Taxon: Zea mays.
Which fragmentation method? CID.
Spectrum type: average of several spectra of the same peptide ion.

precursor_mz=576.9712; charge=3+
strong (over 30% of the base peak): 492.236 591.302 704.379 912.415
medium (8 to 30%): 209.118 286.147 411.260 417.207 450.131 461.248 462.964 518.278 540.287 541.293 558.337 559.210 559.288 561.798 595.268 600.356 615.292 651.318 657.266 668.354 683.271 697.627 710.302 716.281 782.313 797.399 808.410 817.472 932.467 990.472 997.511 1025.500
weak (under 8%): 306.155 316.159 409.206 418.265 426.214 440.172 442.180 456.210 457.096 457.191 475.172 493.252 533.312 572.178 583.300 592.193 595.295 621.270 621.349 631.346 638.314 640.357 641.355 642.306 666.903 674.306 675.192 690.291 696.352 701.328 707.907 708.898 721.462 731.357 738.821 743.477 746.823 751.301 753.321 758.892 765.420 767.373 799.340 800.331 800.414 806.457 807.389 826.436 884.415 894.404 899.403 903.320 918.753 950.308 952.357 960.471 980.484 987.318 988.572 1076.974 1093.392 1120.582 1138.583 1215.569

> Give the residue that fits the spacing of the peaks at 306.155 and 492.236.
The difference is 186.081, which corresponds to tryptophan (W), residue mass 186.079.

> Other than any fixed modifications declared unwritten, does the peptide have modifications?
No, none to report.

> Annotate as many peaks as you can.
internal VW 286.147
y2 306.155
b4 411.260
y3 492.236
b5 540.287
y4 591.302
y9^2+ 595.295
a6 640.357
b6-17 651.318
b6 668.354
y5 704.379
b7 797.399
y13^2+ 808.410
y6 817.472
a8 884.415
b8-18 894.404
b8 912.415
y7 932.467
a9 997.511
b9 1025.500
b10-18 1120.582
b10 1138.583

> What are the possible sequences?
IPLSEQEDLIVWMR (99%)

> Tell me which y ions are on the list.
y2, y3, y4, y5, y6, y7, y9 and y13.

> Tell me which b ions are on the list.
b4, b5, b6, b7, b8, b9 and b10.

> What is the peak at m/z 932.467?
At m/z 932.467: y7, corresponding to the last 7 residues (DLIVWMR), charge 1+.